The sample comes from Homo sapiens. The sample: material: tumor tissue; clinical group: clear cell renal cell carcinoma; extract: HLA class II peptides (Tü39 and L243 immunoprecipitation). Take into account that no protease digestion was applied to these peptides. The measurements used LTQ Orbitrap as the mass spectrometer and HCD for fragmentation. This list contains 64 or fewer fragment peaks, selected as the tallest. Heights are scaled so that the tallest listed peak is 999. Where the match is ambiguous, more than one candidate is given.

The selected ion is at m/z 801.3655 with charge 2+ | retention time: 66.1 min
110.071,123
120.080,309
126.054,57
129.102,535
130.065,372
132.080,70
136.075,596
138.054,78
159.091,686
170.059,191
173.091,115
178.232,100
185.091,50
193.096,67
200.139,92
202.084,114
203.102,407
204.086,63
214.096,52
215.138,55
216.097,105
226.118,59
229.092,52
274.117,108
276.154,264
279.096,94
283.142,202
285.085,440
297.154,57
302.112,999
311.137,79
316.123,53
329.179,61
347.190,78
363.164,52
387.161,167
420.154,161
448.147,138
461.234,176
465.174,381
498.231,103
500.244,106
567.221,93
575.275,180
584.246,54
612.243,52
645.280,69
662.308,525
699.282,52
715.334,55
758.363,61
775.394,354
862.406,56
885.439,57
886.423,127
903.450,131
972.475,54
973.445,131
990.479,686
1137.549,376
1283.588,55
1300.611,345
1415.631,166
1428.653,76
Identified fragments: imm(F) = 120.080 | imm(Y) = 136.075 | imm(W) = 159.091 | int(AK) = 200.139 | int(SQ) = 216.097 | int(NN) = 229.092 | a2 = 274.117 | y2 = 276.154 | int(DY) = 279.096 | int(YF-28) = 283.142 | b2 = 302.112 | int(YF) = 311.137 | int(SNN) = 316.123 | y3-18 = 329.179 | y3 = 347.190 | int(FSQ) = 363.164 | int(SNNA) = 387.161 | y4 = 461.234 | b3 = 465.174 | y5 = 575.275 | a4 = 584.246 | b4 = 612.243 | y6-17 = 645.280 | y6 = 662.308 | y7-17 = 758.363 | y7 = 775.394 | y8-18 = 885.439 | y8-17 = 886.423 | y8 = 903.450 | y9-18 = 972.475 | y9-17 = 973.445 | y9 = 990.479 | y10 = 1137.549 | y11-17 = 1283.588 | y11 = 1300.611 | y12 = 1415.631
Best candidate: WDYFSQLSNNAKE [99%]
Elemental formula: C72H100N18O24; Theoretical neutral mass: 1600.7158 Da; Share of listed intensity explained: 67%; Cleavages seen: 11 of 12; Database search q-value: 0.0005; Protein's organism: Homo sapiens; Measured neutral mass: 1600.716 Da